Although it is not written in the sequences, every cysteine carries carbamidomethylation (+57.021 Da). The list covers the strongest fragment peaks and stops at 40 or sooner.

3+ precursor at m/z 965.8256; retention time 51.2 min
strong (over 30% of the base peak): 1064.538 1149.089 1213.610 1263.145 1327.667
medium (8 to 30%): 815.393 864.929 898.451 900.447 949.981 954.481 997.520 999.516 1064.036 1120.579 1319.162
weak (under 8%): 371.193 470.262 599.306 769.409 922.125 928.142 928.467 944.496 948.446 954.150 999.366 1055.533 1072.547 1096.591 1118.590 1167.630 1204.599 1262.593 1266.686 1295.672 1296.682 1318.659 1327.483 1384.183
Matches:
1) IQEVEGLEVVAVNDLTDDDM(+15.99)LAHLLK 90%
PTMs: oxidation on M20 | Monoisotopic mass: 2894.4583 Da | Mass error: -1.2 ppm | Explained intensity: 89% | Cleavages seen: 11 of 25 | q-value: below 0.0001 | Order not fixed by the main ion series: I1-Q2, N13-K26
Annotation: 371.193 = b3, 470.262 = b4, 599.306 = b5, 769.409 = b7, 815.393 = y14^2, 864.929 = y15^2, 898.451 = b8, 900.447 = y16^2, 944.496 = parent-CH4SO^3, 949.981 = y17^2, 997.520 = b9, 999.516 = y18^2, 1055.533 = y19-NH3^2, 1064.036 = y19^2, 1064.538 = y19^2 iso1, 1096.591 = b10, 1120.579 = y20^2, 1149.089 = y21^2, 1167.630 = b11, 1204.599 = y22-H2O^2, 1213.610 = y22^2, 1263.145 = y23^2, 1266.686 = b12, 1295.672 = y24-CH4SO^2, 1319.162 = y24-NH3^2, 1327.667 = y24^2

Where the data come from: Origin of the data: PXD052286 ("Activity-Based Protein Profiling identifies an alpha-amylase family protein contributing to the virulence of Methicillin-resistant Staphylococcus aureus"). This one is from Staphylococcus aureus. Live cells labelled with biotinylated probes (2 µM) or DMSO, lysed in RIPA, streptavidin enrichment, on-bead trypsin digestion, C18 cleanup; nanoLC C18 60 min gradient, Orbitrap Exploris 480 DDA Top20; Proteome Discoverer 2.5. Protein digestion was performed with trypsin. Fragmented by CID.